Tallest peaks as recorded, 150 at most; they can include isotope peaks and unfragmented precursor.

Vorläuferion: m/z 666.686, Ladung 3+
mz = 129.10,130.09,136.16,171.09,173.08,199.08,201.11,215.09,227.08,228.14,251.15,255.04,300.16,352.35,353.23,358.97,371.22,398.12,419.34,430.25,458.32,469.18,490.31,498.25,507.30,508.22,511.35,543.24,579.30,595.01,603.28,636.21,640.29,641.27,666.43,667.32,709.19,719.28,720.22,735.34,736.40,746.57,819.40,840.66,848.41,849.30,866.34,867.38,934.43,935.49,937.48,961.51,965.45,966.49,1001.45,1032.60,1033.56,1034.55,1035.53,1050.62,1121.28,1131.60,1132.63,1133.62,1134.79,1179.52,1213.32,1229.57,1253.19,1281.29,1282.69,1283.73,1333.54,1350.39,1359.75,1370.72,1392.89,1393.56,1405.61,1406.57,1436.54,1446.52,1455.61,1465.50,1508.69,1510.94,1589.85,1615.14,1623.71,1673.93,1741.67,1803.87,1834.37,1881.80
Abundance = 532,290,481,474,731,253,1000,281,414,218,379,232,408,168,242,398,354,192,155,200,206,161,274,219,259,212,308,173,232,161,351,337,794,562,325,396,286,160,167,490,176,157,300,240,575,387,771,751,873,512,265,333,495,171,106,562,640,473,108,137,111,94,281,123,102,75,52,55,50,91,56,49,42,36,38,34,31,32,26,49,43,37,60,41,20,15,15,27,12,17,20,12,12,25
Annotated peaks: y1-H2O at 129.10 | b2 at 251.15 | y3-H2O at 371.22 | b3 at 398.12 | y4 at 490.31 | b4 at 511.35 | y5 at 603.28 | b5 at 640.29 | b6-H2O at 719.28 | y7 at 819.40 | b7-H2O at 848.41 | b7-H2O isotope at 849.30 | b7 at 866.34 | y8 at 934.43 | y8 isotope at 935.49 | a8 at 937.48 | b8 at 965.45 | b8 isotope at 966.49 | y9 at 1033.56 | y9 isotope at 1034.55 | y10 at 1132.63 | y10 isotope at 1133.62 | b10 at 1179.52 | b13 at 1508.69
Top candidate: HLFLEPEVVDTDITELK
Confidence in the match: 99%
Alternatives: n/a
Elemental formula: C91H144N20O30
Theoretical neutral mass: 1997.0357 Da
Intensity explained: 40%
From protein: Flap endonuclease 1-A (fen1-a, P70040)
Residues: 281-297
Organism: Xenopus laevis
Order not shown by the fragments: H1-L2, P6-E7, T11-D12, T14-K17

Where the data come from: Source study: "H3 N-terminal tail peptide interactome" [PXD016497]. Sample source (organism): Xenopus laevis. Conditions of this sample: material: egg extract; extract: biotinylated H3.3 N-terminal tail peptide pull-down, streptavidin beads. The digesting enzyme was trypsin. Run on Orbitrap Fusion, fragmented with HCD. MS2 resolution: low (0.5 m/z tolerance).